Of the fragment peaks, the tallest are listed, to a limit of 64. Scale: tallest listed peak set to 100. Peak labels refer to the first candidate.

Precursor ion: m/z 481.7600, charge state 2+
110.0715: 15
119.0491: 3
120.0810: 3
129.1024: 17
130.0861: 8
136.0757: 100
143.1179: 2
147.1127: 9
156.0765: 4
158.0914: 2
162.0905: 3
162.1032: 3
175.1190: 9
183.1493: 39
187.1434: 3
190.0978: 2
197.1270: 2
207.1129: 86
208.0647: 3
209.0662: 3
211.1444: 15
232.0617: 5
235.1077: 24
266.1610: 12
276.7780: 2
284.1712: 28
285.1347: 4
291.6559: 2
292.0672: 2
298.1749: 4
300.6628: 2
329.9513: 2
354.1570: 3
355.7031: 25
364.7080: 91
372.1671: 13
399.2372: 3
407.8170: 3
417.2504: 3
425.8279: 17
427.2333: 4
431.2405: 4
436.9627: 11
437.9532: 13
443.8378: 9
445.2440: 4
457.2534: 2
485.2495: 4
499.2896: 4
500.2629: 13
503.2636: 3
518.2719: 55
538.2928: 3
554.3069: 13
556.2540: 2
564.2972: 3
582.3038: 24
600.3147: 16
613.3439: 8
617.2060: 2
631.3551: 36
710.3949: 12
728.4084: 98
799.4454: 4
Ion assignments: 147.1127 y1 +K, 284.1712 y2 +H, 431.2405 y3 +F, 518.2719 y4 +S, 631.3551 y5 +L, 728.4084 y6 +P, 364.7080 y6++, 799.4454 y7 +A, 235.1077 b2 +YA, 445.2440 b4 +PL, 129.1024 y1-H2O, 130.0861 y1-NH3, 266.1610 y2-H2O, 500.2629 y4-H2O, 613.3439 y5-H2O, 710.3949 y6-H2O, 355.7031 y6-H2O++, 427.2333 b4-H2O, 207.1129 a2, 417.2504 a4, 183.1493 internal PL-CO, 211.1444 internal PL, 285.1347 internal FH, 298.1749 internal PLS, 354.1570 internal SFH-H2O, 372.1671 internal SFH, 485.2495 internal LSFH, 582.3038 internal PLSFH, 110.0715 imm(H), 120.0810 imm(F), 136.0757 imm(Y)
Interpretation: YAPLSFHK
Certainty: 99%
Modified residues: none | Explained intensity: 83% | Bonds covered: 7 of 7 | Protein: Sialic acid-binding Ig-like lectin 7 (SIGLEC7, Q9Y286) | Species: Homo sapiens | Order not shown by the fragments: none

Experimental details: Sampled organism(s): Homo sapiens. Fragmentation was carried out by HCD.